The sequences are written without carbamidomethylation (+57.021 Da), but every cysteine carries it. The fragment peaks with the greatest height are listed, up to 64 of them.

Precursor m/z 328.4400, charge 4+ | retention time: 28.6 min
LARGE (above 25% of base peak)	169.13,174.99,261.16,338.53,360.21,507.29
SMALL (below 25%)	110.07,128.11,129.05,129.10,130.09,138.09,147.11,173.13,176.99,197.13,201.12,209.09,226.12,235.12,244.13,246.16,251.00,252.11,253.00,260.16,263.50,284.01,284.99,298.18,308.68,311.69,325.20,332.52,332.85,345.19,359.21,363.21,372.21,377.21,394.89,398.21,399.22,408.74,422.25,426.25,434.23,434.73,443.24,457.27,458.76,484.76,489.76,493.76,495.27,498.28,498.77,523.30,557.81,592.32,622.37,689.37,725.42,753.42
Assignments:
imm. H 110.07
y1-H2O 129.10
y1-NH3 130.09
y1 147.11
a2 169.13
VT-CO internal 173.13
b2 197.13
VT internal 201.12
PH internal 235.12
y2-NH3 244.13
HN internal 252.11
y2 261.16
b3 298.18
b6 2+ 311.69
PAR internal 325.20
y9 3+ 338.53
y6 2+ 345.19
b7 2+ 360.21
y10 3+ 372.21
y3 398.21
b8 2+ 408.74
PARP internal 422.25
TPAR internal 426.25
b9 2+ 457.27
y8 2+ 458.76
y4 495.27
y9-NH3 2+ 498.77
y9 2+ 507.29
y10 2+ 557.81
y5 592.32
b6 622.37
y6 689.37
Candidate: PVTPARPPPHNK [99%]
PTMs: none | Explained intensity: 66% | From protein: Cell division cycle-associated protein 3 (CDCA3, Q99618) | Species: Homo sapiens | Measured neutral mass: 1309.731 Da | Residues the ladder does not order: P1-V2, A5-R6

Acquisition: The sample comes from Homo sapiens. Method used for fragmentation: HCD.